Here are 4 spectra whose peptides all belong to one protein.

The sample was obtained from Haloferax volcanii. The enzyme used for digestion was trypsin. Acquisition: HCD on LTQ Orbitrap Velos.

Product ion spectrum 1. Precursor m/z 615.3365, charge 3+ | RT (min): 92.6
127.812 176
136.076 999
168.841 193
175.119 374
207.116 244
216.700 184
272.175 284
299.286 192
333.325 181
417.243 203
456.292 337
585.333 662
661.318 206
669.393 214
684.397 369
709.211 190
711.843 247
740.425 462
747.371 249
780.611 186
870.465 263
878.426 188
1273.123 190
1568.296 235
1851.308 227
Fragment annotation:
m/z 175.119: y1 +R
m/z 272.175: y2 +P
m/z 456.292: y4 +AL
m/z 585.333: y5 +E
m/z 684.397: y6 +V
m/z 870.465: y8 +DA
m/z 669.393: b6
m/z 740.425: b7 +A
m/z 136.076: Imm-Y
Suggested sequence: KQLAVEAYADAVEALPR
Est. probability: 0.99

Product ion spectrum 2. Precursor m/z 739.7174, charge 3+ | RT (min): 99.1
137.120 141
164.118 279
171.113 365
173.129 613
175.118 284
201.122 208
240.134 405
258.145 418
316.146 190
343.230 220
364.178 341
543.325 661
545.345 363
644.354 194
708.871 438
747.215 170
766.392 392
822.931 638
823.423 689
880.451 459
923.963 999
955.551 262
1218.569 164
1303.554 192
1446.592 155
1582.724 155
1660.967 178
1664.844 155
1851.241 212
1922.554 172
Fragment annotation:
m/z 175.118: y1 +R
m/z 545.345: y5
m/z 543.325: y10++
m/z 644.354: y12++ +SD
m/z 708.871: y13++ +E
m/z 766.392: y14++ +D
m/z 822.931: y15++ +L
m/z 880.451: y16++ +D
m/z 923.963: y17++ +S
m/z 171.113: b2 +LG
m/z 258.145: b3 +S
m/z 240.134: b3-H2O
m/z 173.129: internal-SL-CO
m/z 201.122: internal-SL
Suggested sequence: LGSLSDLDESDLGRVDAVSIR
Est. probability: 0.99

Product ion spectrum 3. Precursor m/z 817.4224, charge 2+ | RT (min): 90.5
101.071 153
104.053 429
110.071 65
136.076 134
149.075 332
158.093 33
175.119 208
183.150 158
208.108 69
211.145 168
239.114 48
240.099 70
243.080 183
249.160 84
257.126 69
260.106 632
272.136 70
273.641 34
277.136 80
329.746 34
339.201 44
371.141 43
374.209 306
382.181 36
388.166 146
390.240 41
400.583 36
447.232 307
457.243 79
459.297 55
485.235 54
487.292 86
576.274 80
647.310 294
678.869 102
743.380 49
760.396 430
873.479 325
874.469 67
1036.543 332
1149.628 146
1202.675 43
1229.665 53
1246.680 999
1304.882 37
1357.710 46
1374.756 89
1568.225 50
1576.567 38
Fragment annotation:
m/z 175.119: y1 +R
m/z 447.232: y4 +GTN
m/z 576.274: y5 +E
m/z 647.310: y6 +A
m/z 760.396: y7 +L
m/z 873.479: y8 +I
m/z 1036.543: y9 +Y
m/z 1149.628: y10 +L
m/z 1246.680: y11 +P
m/z 260.106: b2 +MQ
m/z 388.166: b3 +Q
m/z 158.093: y1-NH3
m/z 272.136: y2-NH3
m/z 1229.665: y11-NH3
m/z 1357.710: y12-NH3
m/z 678.869: y12-H2O++
m/z 243.080: b2-NH3
m/z 371.141: b3-NH3
m/z 183.150: internal-PL-CO
m/z 211.145: internal-PL
m/z 257.126: internal-QQ
m/z 339.201: internal-QPL
m/z 374.209: internal-PLY
m/z 390.240: internal-LYI
m/z 487.292: internal-PLYI
m/z 101.071: Imm-Q
m/z 104.053: Imm-M
m/z 136.076: Imm-Y
Suggested sequence: MQQPLYILAEGTNR
Est. probability: 0.99

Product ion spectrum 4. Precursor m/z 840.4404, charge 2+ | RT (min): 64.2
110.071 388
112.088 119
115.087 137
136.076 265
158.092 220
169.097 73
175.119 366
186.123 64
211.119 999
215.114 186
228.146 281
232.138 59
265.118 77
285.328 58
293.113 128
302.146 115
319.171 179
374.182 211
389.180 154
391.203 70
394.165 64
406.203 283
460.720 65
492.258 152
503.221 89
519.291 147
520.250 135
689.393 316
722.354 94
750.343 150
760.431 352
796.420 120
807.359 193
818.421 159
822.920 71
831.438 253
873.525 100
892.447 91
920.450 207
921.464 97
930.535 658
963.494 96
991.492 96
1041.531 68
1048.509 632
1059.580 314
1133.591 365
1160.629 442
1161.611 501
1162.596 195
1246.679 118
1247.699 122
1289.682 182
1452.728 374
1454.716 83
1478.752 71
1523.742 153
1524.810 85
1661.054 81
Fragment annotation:
m/z 175.119: y1 +R
m/z 232.138: y2 +G
m/z 319.171: y3 +S
m/z 406.203: y4 +S
m/z 519.291: y5 +I
m/z 689.393: y7 +GI
m/z 760.431: y8 +A
m/z 873.525: y9 +L
m/z 930.535: y10 +G
m/z 1059.580: y11 +E
m/z 1160.629: y12 +T
m/z 1289.682: y13 +E
m/z 1452.728: y14 +Y
m/z 228.146: b2 +AR
m/z 391.203: b3 +Y
m/z 520.250: b4 +E
m/z 750.343: b6 +TE
m/z 807.359: b7 +G
m/z 920.450: b8 +L
m/z 460.720: b8++
m/z 991.492: b9 +A
m/z 1048.509: b10 +G
m/z 1161.611: b11 +I
m/z 158.092: y1-NH3
m/z 215.114: y2-NH3
m/z 302.146: y3-NH3
m/z 389.180: y4-NH3
m/z 796.420: y15-NH3++
m/z 211.119: b2-NH3
m/z 374.182: b3-NH3
m/z 503.221: b4-NH3
m/z 492.258: a4
m/z 892.447: a8
m/z 963.494: a9
m/z 1133.591: a11
m/z 831.438: prec-H2O++
m/z 265.118: internal-YE-CO
m/z 293.113: internal-YE
m/z 112.088: Imm-R-NH3
m/z 136.076: Imm-Y
Suggested sequence: ARYETEGLAGIISSGR
Est. probability: 0.99

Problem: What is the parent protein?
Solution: Thermosome subunit 3 (cct3, Q9HHA2).

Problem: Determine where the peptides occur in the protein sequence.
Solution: MQQPLYILAEGTNR (5-18), LGSLSDLDESDLGRVDAVSIR (331-351), KQLAVEAYADAVEALPR (431-447), ARYETEGLAGIISSGR (466-481).

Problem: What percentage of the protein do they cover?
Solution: 68 of 524 amino acid residues (13%).